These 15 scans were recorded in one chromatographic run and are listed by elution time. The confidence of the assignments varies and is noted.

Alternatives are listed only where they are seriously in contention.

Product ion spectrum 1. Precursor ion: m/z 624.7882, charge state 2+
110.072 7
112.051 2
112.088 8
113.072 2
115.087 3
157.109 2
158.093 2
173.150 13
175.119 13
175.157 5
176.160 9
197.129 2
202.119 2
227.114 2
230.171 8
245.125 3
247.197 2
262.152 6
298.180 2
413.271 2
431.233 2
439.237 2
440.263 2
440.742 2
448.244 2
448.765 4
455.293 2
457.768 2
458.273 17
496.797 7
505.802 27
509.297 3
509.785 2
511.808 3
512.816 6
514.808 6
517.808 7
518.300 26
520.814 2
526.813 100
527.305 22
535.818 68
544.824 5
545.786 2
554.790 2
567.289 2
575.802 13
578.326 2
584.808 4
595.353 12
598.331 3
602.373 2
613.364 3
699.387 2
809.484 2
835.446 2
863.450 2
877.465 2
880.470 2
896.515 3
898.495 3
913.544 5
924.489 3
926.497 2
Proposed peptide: unidentified

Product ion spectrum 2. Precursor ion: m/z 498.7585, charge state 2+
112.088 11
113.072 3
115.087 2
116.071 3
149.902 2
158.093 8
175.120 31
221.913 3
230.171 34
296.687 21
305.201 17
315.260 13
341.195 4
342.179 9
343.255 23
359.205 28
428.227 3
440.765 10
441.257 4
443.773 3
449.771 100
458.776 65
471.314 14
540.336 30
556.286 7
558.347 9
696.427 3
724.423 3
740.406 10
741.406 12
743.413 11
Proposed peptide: (+229.16)-LGAS(+79.97)PSR (60%); else anything else (40%)
Annotation: 175.120 y1, 359.205 y3, 343.255 b1, 471.314 b3, 158.093 y1-17, 341.195 y3-18, 342.179 y3-17, 428.227 y4-98, 556.286 y6-98, 540.336 b4-98, 724.423 b6-98, 315.260 a1, 449.771 prec-98^2, 112.088 R-17 immonium, 230.171 intact tag

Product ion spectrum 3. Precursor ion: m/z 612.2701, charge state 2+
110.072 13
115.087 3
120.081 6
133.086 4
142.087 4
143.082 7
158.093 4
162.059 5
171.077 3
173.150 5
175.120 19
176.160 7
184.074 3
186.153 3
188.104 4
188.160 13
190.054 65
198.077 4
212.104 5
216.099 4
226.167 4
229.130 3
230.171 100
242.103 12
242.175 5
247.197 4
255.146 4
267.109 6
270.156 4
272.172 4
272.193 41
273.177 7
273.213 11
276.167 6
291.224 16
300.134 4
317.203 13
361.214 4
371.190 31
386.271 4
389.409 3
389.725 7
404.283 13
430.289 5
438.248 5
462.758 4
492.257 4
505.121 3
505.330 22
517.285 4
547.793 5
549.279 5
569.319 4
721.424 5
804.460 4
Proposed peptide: unknown

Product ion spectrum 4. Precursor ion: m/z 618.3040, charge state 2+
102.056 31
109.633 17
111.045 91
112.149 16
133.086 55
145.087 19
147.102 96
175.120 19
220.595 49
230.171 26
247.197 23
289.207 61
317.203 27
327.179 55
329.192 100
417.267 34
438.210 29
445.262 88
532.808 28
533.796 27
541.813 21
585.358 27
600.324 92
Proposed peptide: none found

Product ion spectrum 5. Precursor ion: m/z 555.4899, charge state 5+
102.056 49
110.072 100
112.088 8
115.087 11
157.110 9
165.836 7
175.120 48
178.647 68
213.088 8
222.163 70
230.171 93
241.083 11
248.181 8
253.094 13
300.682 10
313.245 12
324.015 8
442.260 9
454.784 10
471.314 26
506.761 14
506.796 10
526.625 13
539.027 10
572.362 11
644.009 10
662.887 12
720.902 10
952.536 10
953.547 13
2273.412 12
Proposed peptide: unassigned

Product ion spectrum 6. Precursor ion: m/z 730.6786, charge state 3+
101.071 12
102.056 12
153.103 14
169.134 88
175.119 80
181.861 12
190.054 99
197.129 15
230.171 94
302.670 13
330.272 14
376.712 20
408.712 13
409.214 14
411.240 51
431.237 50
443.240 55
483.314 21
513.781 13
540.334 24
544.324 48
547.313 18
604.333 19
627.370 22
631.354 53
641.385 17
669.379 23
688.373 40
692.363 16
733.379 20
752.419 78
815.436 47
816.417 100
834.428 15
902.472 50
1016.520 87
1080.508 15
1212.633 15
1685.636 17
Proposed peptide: (+229.16)-LEESQMEIS(+79.97)C(+57.02)LTRER (70%); else (+229.16)-LEESQMEISC(+57.02)LT(+79.97)RER (10%); else anything else (20%)
Same sequence; the site is what is uncertain.
Annotation (first sequence): 175.119 y1, 834.428 y6, 688.373 b4, 816.417 b5, 443.240 y3-17, 408.712 y6-18^2, 1016.520 y8-98, 101.071 Q immonium, 102.056 E immonium, 230.171 intact tag

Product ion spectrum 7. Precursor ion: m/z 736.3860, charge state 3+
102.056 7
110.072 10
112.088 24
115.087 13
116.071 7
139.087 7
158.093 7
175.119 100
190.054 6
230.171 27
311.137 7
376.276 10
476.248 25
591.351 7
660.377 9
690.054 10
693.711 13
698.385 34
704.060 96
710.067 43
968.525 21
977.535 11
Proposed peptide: unknown

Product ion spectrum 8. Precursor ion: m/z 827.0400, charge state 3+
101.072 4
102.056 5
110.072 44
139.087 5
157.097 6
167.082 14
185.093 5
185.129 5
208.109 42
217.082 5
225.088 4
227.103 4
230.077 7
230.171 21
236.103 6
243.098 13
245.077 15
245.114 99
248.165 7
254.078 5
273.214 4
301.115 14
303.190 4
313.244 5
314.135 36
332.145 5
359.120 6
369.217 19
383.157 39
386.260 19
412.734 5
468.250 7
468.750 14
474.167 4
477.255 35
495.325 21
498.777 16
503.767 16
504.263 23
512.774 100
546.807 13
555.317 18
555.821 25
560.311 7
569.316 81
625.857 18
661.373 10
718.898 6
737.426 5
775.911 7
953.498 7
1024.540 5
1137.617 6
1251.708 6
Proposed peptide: not identified

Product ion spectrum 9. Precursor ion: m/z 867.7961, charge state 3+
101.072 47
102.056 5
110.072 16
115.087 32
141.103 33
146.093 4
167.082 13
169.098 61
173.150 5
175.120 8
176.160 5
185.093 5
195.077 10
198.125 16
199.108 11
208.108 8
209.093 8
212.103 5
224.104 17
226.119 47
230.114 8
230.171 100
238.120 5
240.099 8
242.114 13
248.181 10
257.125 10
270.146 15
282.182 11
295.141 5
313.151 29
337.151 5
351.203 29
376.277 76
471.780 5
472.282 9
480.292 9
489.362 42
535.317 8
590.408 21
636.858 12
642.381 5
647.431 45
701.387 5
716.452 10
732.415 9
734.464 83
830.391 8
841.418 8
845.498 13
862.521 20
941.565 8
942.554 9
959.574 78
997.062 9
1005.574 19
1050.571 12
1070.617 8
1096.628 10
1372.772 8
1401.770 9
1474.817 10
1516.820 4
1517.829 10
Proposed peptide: not identified

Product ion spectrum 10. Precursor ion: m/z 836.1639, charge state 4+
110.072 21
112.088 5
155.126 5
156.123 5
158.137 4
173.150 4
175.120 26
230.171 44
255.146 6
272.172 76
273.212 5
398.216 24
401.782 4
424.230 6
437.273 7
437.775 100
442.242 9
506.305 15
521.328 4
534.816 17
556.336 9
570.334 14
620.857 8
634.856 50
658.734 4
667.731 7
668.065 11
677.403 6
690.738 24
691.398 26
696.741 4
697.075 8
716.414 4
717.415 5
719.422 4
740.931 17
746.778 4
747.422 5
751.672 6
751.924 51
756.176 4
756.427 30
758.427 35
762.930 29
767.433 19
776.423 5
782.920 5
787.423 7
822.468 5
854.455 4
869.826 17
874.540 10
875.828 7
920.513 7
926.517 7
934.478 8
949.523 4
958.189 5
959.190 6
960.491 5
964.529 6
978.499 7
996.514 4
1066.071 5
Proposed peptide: none found

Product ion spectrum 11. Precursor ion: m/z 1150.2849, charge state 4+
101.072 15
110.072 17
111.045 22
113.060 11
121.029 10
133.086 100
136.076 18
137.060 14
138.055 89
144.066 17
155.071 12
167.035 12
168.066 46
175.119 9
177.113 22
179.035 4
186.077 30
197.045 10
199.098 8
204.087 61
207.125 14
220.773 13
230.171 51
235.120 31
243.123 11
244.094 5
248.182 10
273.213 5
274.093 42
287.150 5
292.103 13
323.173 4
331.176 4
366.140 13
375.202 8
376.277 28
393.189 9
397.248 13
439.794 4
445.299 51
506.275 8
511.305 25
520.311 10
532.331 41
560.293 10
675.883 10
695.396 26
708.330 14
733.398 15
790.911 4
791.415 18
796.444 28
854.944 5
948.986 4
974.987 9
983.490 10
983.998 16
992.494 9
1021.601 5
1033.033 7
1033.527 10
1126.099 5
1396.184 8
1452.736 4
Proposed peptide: no reliable match

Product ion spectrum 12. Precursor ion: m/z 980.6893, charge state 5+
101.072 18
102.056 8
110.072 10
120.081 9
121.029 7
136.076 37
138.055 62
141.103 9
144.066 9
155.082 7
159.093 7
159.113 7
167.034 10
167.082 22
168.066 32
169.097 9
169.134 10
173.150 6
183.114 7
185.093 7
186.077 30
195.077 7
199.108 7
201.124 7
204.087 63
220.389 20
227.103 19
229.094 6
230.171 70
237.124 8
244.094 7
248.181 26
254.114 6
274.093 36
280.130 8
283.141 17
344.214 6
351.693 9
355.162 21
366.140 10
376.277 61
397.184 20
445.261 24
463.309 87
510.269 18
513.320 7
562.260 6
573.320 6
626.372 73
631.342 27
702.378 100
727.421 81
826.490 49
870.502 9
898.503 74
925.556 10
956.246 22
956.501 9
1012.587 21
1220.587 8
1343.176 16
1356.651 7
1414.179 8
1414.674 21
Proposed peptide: no peptide assigned

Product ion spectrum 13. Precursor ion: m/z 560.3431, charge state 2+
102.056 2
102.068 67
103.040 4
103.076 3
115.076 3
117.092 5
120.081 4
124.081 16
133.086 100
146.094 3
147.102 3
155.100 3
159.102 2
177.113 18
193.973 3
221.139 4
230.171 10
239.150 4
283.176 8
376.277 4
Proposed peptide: no reliable match

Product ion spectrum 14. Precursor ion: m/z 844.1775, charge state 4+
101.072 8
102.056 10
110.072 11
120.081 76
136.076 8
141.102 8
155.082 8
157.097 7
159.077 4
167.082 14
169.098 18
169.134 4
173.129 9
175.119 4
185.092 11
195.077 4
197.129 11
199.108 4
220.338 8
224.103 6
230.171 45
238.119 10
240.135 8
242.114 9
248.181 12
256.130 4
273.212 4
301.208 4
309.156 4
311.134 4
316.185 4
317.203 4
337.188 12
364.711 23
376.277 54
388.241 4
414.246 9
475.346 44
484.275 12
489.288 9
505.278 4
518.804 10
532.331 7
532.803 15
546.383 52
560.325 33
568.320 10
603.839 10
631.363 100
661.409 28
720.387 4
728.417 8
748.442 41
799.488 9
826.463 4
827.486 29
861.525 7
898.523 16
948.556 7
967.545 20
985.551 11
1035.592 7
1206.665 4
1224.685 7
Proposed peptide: unidentified

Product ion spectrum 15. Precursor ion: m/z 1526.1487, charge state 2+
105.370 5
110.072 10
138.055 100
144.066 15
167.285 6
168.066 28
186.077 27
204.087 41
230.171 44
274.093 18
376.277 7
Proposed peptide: not identified

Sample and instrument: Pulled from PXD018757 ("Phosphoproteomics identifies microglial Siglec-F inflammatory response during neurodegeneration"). Biological source: Mus musculus. Proteolysis: trypsin. Peptide fragmentation: HCD.